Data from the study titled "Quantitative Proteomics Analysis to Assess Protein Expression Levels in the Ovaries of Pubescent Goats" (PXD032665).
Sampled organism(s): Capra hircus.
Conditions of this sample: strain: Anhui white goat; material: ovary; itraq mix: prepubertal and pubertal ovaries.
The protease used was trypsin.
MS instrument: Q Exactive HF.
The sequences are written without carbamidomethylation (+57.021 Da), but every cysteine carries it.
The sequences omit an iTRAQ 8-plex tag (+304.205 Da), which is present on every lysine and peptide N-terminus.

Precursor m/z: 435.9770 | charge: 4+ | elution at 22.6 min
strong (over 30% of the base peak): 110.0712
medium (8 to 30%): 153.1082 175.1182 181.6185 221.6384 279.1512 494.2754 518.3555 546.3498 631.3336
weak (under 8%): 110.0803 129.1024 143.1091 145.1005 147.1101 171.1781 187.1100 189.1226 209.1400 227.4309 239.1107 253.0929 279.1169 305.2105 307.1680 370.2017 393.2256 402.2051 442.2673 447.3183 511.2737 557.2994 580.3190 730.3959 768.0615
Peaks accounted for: 175.1182: y1, 393.2256: y3, 494.2754: y4, 631.3336: y5, 730.3959: y6, 442.2673: b1, 221.6384: b1^2, 557.2994: b2, 279.1512: b2^2, 402.2051: b4^2, 307.1680: y5-H2O^2, 110.0712: H immonium, 305.2105: intact tag
Candidate peptides:
#1 HDVM[Oxidation]AHVHTFAR (prob. 99%)
Elemental formula: C69[13C]7H117N24[15N]O20S
Theoretical neutral mass: 1739.8833 Da
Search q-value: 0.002
Neutral mass: 1739.879 Da